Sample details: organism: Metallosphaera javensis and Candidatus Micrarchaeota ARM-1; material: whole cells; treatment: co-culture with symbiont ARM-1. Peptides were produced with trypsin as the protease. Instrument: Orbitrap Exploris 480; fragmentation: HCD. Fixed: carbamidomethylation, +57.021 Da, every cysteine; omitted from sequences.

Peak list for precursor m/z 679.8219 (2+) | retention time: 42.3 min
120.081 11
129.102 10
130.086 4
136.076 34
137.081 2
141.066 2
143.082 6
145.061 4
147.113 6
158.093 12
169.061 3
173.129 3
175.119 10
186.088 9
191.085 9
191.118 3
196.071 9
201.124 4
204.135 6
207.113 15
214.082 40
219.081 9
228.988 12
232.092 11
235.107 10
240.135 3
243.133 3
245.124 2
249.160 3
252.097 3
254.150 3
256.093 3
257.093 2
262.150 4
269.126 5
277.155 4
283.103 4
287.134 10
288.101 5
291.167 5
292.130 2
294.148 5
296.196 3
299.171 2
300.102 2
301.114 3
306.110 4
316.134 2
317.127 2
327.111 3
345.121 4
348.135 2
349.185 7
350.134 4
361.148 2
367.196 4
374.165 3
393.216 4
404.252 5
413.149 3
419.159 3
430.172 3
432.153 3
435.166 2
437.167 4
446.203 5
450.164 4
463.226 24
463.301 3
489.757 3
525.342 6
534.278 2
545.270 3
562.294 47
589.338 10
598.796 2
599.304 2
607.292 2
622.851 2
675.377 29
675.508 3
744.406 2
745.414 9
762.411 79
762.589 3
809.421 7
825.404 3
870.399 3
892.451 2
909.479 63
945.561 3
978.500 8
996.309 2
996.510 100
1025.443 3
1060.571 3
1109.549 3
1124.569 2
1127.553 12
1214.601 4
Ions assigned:
y1	175.119
y2	262.150
y3	349.185
y4	463.226
y5	562.294
y6	675.377
y7	762.411
y8	909.479
y9	996.510
y10	1127.553
b2	145.061
b3	232.092
b5	450.164
y1-NH3	158.093
y2-NH3	245.124
y4-NH3	446.203
y5-NH3	545.270
y7-H2O	744.406
y8-NH3	892.451
y9-H2O	978.500
y9-H2O²⁺	489.757
y10-H2O	1109.549
y11-H2O²⁺	598.796
b3-H2O	214.082
b4-H2O	345.121
b5-H2O	432.153
int. SI-CO	173.129
int. SM-CO	191.085
int. SI	201.124
int. SF-CO	207.113
int. SM	219.081
int. SF	235.107
int. SSM-H2O	288.101
int. SSM	306.110
F immonium	120.081
Possible sequences:
  GSSMSFSIVNSSR	high, 99%
PTMs: none; Calculated monoisotopic mass: 1357.6296 Da; Matched intensity: 65%; Bonds covered: 11 of 12